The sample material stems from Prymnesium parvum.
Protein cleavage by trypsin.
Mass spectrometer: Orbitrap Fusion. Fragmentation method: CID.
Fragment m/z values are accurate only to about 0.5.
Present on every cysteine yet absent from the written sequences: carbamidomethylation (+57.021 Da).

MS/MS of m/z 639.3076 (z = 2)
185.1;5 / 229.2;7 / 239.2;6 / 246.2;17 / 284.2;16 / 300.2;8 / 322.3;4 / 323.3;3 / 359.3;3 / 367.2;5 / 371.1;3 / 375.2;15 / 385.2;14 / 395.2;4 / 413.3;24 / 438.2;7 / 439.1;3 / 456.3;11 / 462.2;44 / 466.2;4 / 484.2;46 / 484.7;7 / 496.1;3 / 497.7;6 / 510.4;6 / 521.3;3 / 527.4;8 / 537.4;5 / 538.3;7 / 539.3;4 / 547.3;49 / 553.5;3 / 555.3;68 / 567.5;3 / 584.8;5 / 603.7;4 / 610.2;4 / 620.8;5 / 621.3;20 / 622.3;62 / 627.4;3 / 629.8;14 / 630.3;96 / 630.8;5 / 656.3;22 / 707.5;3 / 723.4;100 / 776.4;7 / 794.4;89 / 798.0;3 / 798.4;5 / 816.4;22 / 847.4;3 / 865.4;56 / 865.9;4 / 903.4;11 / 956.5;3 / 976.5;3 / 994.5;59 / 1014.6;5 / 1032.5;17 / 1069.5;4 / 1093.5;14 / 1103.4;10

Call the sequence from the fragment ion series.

The precursor is at m/z 639.3076, its charge is 2+, and its neutral mass is 1276.601 Da.

y ladder from the C-terminus, baseline water + proton = 19.018:
y2 246.2: +227.2 = a gap consistent with A + R, or K/Q + V, or L/I + N
y3 375.2: +129.0 = E
y4 462.2: +87.0 = S
y5 622.3: +160.1 = C(+57.02)
y6 723.4: +101.1 = T
y7 794.4: +71.0 = A
y8 865.4: +71.0 = A
y9 994.5: +129.1 = E
y10 1093.5: +99.0 = V
Whole peptide (MH+) minus the last y ion: 184.1 = a gap consistent with A + L/I, or P + S

b series from the N-terminal end, starting value H+ (1.007):
b2 185.1: +184.1 = a gap consistent with A + L/I, or P + S
b3 284.2: +99.1 = V
b4 413.3: +129.1 = E
b5 484.2: +70.9 = A
b6 555.3: +71.1 = A
b7 656.3: +101.0 = T
b8 816.4: +160.1 = C(+57.02)
b9 903.4: +87.0 = S
b10 1032.5: +129.1 = E
b11 1103.4: +70.9 = A
MH+ - H2O - last b ion: 156.2 = R

What the steps support is [184.1]VEAATCSEAR; they leave the rest open.

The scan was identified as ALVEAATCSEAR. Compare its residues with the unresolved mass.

AL accounts for the 184.1 gap (calc. 184.121).
The whole peptide comes to 1276.608 Da, against 1276.601 measured.

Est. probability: 99%
Fragment annotation: b2 at 185.1, y2-NH3 at 229.2, y2 at 246.2, b3 at 284.2, y3 at 375.2, a4 at 385.2, b4-H2O at 395.2, b4 at 413.3, a5 at 456.3, y4 at 462.2, b5-H2O at 466.2, b5 at 484.2, a6 at 527.4, b6-H2O at 537.4, y10 2+ at 547.3, b6 at 555.3, y5 at 622.3, prec-H2O 2+ at 630.3, b7 at 656.3, y6 at 723.4, y7-H2O at 776.4, y7 at 794.4, b8-H2O at 798.4, b8 at 816.4, y8-H2O at 847.4, y8 at 865.4, b9 at 903.4, y9-H2O at 976.5, y9 at 994.5, b10-H2O at 1014.6, b10 at 1032.5, y10 at 1093.5, b11 at 1103.4